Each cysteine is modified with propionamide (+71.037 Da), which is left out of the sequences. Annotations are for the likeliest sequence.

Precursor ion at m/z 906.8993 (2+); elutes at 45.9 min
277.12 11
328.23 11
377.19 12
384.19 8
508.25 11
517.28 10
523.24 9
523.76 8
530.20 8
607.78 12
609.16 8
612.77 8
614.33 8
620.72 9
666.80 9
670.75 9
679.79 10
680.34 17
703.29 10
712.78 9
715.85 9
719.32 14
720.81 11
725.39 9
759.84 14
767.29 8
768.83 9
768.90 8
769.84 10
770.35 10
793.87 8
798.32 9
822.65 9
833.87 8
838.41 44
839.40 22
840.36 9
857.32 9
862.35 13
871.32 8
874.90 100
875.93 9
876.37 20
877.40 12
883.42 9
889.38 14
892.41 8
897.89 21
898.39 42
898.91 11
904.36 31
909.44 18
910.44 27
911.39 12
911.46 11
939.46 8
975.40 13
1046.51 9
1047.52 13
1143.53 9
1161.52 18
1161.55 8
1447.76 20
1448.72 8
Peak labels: 517.28 y5, 680.34 y6, 838.41 y8, 909.44 y9, 1046.51 y10, 523.76 y10++, 1161.52 y11, 719.32 y13++, 768.83 y14++, 277.12 b2, 767.29 b6, 904.36 b7, 975.40 b8, 892.41 y9-NH3, 1143.53 y11-H2O, 759.84 y14-H2O++, 840.36 b7-CH4SO, 911.39 b8-CH4SO, 874.90 parent-CH4SO++, 897.89 parent-H2O++, 898.39 parent-NH3++
Candidate: FEVM(+15.99)EDHAGTYGLGDR
Confidence: 0.99
Modifications: oxidation on M4 | Elemental formula: C77H113N21O28S | Explained intensity: 48% | Source protein: Microtubule-associated protein tau (MAPT, P10636) | Organism: Homo sapiens | Observed mass: 1811.784 Da | Stretches of unproven order: F1-E2, M4-E5, G9-T10, G12-R16

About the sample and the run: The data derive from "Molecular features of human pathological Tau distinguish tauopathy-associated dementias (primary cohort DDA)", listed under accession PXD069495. Source organism: Homo sapiens. The sample: material: cerebral cortex; clinical group: chronic traumatic encephalopathy; extract: sarkosyl-insoluble fraction. The peptides result from digestion with trypsin. MS instrument: timsTOF Pro.